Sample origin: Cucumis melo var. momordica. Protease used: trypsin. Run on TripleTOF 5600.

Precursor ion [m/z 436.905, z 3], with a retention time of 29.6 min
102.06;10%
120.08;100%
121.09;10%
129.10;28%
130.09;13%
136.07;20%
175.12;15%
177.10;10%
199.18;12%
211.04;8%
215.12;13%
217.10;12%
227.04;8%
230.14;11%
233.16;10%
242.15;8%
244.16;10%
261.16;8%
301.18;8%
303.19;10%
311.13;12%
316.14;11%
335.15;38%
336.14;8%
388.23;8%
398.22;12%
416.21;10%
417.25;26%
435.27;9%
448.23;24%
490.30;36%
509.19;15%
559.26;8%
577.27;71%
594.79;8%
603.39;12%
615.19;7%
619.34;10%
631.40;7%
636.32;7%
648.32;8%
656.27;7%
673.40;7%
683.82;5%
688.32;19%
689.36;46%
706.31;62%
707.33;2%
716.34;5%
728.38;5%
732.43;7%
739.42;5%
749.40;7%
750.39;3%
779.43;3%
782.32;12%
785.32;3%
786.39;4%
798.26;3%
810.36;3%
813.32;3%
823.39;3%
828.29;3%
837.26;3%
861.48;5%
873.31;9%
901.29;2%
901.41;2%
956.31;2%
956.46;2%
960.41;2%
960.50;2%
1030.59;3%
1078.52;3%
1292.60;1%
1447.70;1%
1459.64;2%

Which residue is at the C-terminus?
R, arginine.

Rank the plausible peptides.
TKLFIEEIC[Carbamidomethyl]R
Estimated confidence: high
Runners-up: none in contention

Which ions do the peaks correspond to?
- 102.06: imm E
- 120.08: imm F
- 175.12: y1
- 261.16: LF internal
- 335.15: y2
- 448.23: y3
- 490.30: b4
- 559.26: y4-H2O
- 577.27: y4
- 603.39: b5
- 688.32: y5-H2O
- 706.31: y5
- 732.43: b6
- 861.48: b7

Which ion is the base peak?
m/z 120.08 is due to imm F, that is, the immonium ion of phenylalanine.